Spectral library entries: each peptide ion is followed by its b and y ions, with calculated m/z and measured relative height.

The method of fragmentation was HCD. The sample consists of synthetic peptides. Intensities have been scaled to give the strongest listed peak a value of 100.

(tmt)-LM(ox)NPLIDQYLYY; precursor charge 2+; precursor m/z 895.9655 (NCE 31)
(814.469) 100 <b5>
(927.553) 57 <b6>
(1170.639) 53 <b8>
(604.333) 49 <b3>
(1042.580) 30 <b7>
(345.145) 23 <y2>
(1333.702) 21 <b9>
(1446.786) 10 <b10>
(343.254) 5 <b1>
(490.290) 4 <b2>
(182.081) 3 <y1>
(701.385) 3 <b4>

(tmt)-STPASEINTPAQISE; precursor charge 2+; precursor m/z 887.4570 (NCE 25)
(1130.589) 100 <b9>
(644.325) 57 <y6>
(915.498) 27 <b7>
(1029.541) 25 <b8>
(802.414) 20 <b6>
(235.092) 9 <y2>
(1298.679) 9 <b11>
(745.373) 8 <y7>
(1426.738) 8 <b12>
(348.177) 7 <y3>
(418.250) 7 <b2>
(476.235) 7 <y4>
(586.340) 7 <b4>
(148.060) 4 <y1>
(859.416) 4 <y8>
(673.372) 3 <b5>

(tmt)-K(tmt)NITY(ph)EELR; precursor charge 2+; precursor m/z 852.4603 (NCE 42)
(288.203) 100 <y2>
(175.119) 84 <y1>
(587.428) 29 <b1>
(417.246) 22 <y3>
(701.471) 21 <b2>
(644.341) 20 <b6^2>
(458.305) 17 <b4^2>
(708.862) 12 <b7^2>
(890.366) 11 <y6>
(814.555) 10 <b3>
(579.820) 9 <b5^2>
(1117.493) 9 <y8>
(1003.450) 8 <y7>
(1416.718) 8 <b7>
(915.603) 7 <b4>
(1287.675) 5 <b6>
(546.288) 4 <y4>

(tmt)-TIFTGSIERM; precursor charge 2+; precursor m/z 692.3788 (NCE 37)
(836.472) 100 <b6>
(940.456) 71 <y8>
(331.218) 65 <b1>
(1053.540) 62 <y9>
(444.302) 41 <b2>
(617.853) 41 <b9^2>
(591.370) 39 <b3>
(1078.598) 38 <b8>
(749.440) 37 <b5>
(306.159) 36 <y2>
(793.387) 32 <y7>
(949.556) 31 <b7>
(150.058) 7 <y1>
(635.318) 6 <y5>
(435.202) 3 <y3>

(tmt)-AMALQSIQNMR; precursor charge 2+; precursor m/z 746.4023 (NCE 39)
(301.207) 100 <b1>
(503.285) 99 <b3>
(432.248) 75 <b2>
(175.119) 66 <y1>
(616.369) 65 <b4>
(831.460) 56 <b6>
(744.428) 54 <b5>
(1191.597) 30 <y10>
(1060.557) 25 <y9>
(748.377) 21 <y6>
(306.159) 18 <y2>
(876.436) 18 <y7>
(989.520) 18 <y8>
(420.202) 16 <y3>
(944.544) 14 <b7>
(548.261) 12 <y4>
(1317.686) 11 <b10>
(661.345) 10 <y5>
(1072.602) 7 <b8>
(1186.645) 6 <b9>

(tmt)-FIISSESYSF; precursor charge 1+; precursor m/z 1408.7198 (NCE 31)
(490.323) 100 <b2>
(603.407) 77 <b3>
(906.513) 71 <b6>
(377.239) 65 <b1>
(993.545) 56 <b7>
(690.439) 44 <b4>
(1243.641) 34 <b9>
(777.471) 25 <b5>
(1156.609) 25 <b8>